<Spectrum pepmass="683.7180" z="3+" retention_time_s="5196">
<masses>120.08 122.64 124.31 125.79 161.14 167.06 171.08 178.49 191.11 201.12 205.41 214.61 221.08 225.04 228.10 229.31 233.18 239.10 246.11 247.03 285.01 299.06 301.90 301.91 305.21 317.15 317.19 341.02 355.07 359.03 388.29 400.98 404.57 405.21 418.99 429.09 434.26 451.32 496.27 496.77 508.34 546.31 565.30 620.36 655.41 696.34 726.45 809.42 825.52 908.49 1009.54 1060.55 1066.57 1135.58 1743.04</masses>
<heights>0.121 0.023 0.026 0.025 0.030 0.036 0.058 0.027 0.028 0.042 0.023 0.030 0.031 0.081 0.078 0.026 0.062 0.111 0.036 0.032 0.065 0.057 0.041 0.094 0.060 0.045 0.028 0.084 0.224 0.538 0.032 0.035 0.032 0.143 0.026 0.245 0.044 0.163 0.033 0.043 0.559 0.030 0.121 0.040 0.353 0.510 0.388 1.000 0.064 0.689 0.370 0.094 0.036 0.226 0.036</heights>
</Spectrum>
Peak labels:
451.32 → y1 +K(+304.21)
508.34 → y2 +G
655.41 → y3 +F
726.45 → y4 +A
825.52 → y5 +V
434.26 → b1 +(+304.21)-E
565.30 → b2 +M
696.34 → b3 +M
809.42 → b4 +L
908.49 → b5 +V
1009.54 → b6 +T
1135.58 → b8-H2O
201.12 → int VT
228.10 → int TSG-H2O
246.11 → int TSG
317.15 → int TSGA
120.08 → immonium F
305.21 → whole tag
Best candidate: (+304.21)-EMMLVTSGAVAFGK(+304.21)
Match confidence: very strong
Next best: none found
Mods: a TMTpro tag on the N-terminus and a TMTpro tag on K14; Formula: C79[13C]14H155N17[15N]4O25S2; Error: +1.3 ppm; Explained intensity: 65%; Backbone bonds with an ion: 11 of 13; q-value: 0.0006; Residues whose order the peaks leave open: S7-A9

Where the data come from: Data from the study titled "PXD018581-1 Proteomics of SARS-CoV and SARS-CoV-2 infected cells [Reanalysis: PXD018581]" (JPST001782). Digestion of the proteins employed trypsin. Instrument | Q Exactive HF-X.